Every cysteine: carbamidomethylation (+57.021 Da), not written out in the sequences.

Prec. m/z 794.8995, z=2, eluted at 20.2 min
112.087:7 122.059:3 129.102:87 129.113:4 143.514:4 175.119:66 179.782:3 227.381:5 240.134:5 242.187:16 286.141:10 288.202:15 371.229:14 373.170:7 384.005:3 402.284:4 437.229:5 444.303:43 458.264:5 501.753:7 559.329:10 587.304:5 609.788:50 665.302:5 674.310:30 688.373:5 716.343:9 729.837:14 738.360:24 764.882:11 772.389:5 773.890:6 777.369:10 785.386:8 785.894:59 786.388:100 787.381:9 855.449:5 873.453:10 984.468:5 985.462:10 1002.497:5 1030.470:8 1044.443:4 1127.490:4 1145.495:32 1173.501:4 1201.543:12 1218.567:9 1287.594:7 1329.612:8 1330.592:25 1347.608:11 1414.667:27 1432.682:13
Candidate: LKESEEANEDLRR
Confidence in the match: 0.99
PTMs: none
Calculated mass: 1587.7853 Da
Backbone bonds with an ion: 11 of 12
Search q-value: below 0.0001
Protein match: Golgin subfamily B member 1 (GOLGB1, Q14789)
Position in protein: 2576-2588
Taxon: Homo sapiens
Neutral mass: 1587.784 Da
Order not shown by the fragments: L11-R12
Interpreted peaks: [(112.09, "Imm-R-NH3"), (129.11, "Imm-R"), (175.12, "y1"), (242.19, "b2"), (371.23, "b3"), (437.23, "y7^2"), (444.30, "y3"), (458.26, "b4"), (501.75, "y8^2"), (559.33, "y4"), (587.30, "b5"), (609.79, "y10^2"), (665.30, "y11-H2O^2"), (674.31, "y11^2"), (688.37, "y5"), (716.34, "b6"), (729.84, "y12-NH3^2"), (738.36, "y12^2"), (785.39, "y6-NH3"), (785.89, "p-H2O^2"), (786.39, "p-NH3^2"), (787.38, "b7"), (855.45, "y7-H2O"), (873.45, "y7"), (985.46, "y8-NH3"), (1002.50, "y8"), (1030.47, "b9"), (1127.49, "b10-H2O"), (1145.50, "b10"), (1201.54, "y10-NH3"), (1218.57, "y10"), (1329.61, "y11-H2O"), (1330.59, "y11-NH3"), (1347.61, "y11"), (1414.67, "b12")]

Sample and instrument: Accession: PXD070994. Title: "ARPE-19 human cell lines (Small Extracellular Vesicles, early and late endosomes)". The sample was sourced from Homo sapiens. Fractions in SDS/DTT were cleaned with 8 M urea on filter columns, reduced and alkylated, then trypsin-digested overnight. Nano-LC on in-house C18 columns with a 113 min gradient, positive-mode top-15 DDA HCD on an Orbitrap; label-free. Sample details: strain: ARPE-19; material: late endosomes; genotype: wild type. Proteins were subjected to digestion with trypsin. The instrument was Q Exactive HF.